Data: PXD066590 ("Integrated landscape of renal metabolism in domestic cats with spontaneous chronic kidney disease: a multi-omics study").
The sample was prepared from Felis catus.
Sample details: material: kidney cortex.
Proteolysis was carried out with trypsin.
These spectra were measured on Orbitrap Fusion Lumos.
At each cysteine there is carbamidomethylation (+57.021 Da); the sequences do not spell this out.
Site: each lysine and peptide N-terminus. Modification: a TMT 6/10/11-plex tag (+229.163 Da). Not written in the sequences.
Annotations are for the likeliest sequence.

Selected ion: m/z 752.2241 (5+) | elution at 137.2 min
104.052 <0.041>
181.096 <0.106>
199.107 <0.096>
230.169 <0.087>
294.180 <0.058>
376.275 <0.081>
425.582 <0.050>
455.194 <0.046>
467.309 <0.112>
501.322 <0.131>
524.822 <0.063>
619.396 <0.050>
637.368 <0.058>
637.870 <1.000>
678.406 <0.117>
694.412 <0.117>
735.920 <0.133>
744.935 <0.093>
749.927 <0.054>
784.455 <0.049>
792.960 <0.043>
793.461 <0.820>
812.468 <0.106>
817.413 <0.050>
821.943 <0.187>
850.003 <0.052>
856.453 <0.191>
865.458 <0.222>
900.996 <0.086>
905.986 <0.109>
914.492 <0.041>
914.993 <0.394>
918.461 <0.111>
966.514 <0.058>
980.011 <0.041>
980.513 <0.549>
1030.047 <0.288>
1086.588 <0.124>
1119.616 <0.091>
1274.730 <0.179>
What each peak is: 376.275 = y1+, 467.309 = y4++, 524.822 = y5++, 1274.730 = y7+, 637.870 = y7++, 425.582 = y7+++, 694.412 = y8++, 744.935 = y9++, 793.461 = y10++, 850.003 = y11++, 501.322 = b3+, 812.468 = b6+, 678.406 = b8++, 735.920 = b9++, 821.943 = b11++, 865.458 = b12++, 914.993 = b13++, 980.513 = b14++, 1030.047 = b15++, 1086.588 = b16++, 784.455 = y10-H2O++, 856.453 = b12-H2O++, 905.986 = b13-H2O++, 181.096 = internal-TP-H2O, 199.107 = internal-TP, 104.052 = immonium M, 230.169 = cleaved tag
Top candidate: VATPVDWKDGDSVMVLPTIPEDEAKK
Probability correct: 99%
Modifications: only the fixed ones; Molecular formula: C158[13C]16H282N34[15N]4O50S; Calculated mass: 3756.0831 Da; Error: +0.3 ppm; Intensity explained: 87%; Backbone bonds with an ion: 16 of 25; Taxon: Felis catus; Residues the ladder does not order: V1-T3, P4-D6, W7-K8, G10-D11, P20-E21, E23-K25